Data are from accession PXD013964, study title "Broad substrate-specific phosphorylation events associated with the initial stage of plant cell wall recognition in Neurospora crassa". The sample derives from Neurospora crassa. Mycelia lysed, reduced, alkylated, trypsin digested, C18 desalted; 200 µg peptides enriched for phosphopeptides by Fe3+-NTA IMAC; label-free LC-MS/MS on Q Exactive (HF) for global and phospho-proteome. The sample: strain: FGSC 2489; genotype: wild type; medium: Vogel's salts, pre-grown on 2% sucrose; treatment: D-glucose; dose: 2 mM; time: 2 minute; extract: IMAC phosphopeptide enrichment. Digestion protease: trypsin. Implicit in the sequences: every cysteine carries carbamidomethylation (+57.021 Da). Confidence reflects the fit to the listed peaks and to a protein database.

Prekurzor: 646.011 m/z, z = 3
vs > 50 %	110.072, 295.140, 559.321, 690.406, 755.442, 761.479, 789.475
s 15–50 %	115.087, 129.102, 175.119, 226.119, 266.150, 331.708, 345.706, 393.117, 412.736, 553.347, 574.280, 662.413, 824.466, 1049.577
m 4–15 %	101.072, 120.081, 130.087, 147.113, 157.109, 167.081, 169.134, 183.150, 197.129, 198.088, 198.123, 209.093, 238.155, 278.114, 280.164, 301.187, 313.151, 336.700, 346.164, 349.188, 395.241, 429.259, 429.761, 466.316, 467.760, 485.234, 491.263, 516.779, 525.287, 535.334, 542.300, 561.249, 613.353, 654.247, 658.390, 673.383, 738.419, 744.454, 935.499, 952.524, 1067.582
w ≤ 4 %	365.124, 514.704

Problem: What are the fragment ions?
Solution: 175.12 -> y1, 559.32 -> y5, 280.16 -> y5 2+, 658.39 -> y6, 755.44 -> y7, 574.28 -> y10 2+, 466.32 -> b4, 553.35 -> b5, 690.41 -> b6, 345.71 -> b6 2+, 789.48 -> b7, 395.24 -> b7 2+, 157.11 -> y1-H2O, 542.30 -> y5-NH3, 738.42 -> y7-NH3, 824.47 -> y8-H3PO4, 412.74 -> y8-H3PO4 2+, 952.52 -> y9-H3PO4, 1049.58 -> y10-H3PO4, 525.29 -> y10-H3PO4 2+, 535.33 -> b5-H2O, 673.38 -> b6-NH3, 336.70 -> b6-H2O 2+, 662.41 -> a6, 761.48 -> a7, 613.35 -> p-H3PO4 3+, 169.13 -> internal-PV-CO, 197.13 -> internal-PV, 198.12 -> internal-PQ-CO, 226.12 -> internal-PQ, 393.12 -> internal-PQS(+79.97), 101.07 -> imm Q, 110.07 -> imm H

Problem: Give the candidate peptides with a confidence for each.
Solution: RPVISHVPQS(+79.97)PVPSSIR
Estimated confidence: confident, 99%

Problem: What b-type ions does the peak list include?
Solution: b4, b5, b6 and b7.

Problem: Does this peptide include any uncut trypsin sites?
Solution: No site was missed.

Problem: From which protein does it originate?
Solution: DUF8035 domain-containing protein (NCU08334, Q7SGS8), residues 114 to 130.

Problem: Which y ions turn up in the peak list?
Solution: y1, y5, y6, y7 and y10.